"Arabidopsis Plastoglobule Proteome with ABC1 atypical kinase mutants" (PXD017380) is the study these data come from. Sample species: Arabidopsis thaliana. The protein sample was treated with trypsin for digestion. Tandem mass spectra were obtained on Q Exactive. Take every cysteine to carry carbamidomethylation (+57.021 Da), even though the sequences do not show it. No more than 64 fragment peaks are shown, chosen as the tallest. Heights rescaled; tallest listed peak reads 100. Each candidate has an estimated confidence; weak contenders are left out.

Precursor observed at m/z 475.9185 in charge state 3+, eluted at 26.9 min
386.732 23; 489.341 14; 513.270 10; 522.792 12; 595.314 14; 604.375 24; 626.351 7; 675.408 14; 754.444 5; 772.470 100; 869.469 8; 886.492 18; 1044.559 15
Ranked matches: {"AFYGTNPADTKLK": "99%"}
Calculated mass: 1424.7300 Da; Precursor error: +2.6 ppm; Share of listed intensity explained: 100%; Precursor neutral mass: 1424.734 Da
Assigned peaks:
386.732 23 y7++; 489.341 14 y4+; 513.270 10 int(PADTK); 522.792 12 y10++; 595.314 14 y11-H2O++; 604.375 24 y5+; 626.351 7 int(PADTKL); 675.408 14 y6+; 754.444 5 y7-H2O+; 772.470 100 y7+; 869.469 8 y8-NH3+; 886.492 18 y8+; 1044.559 15 y10+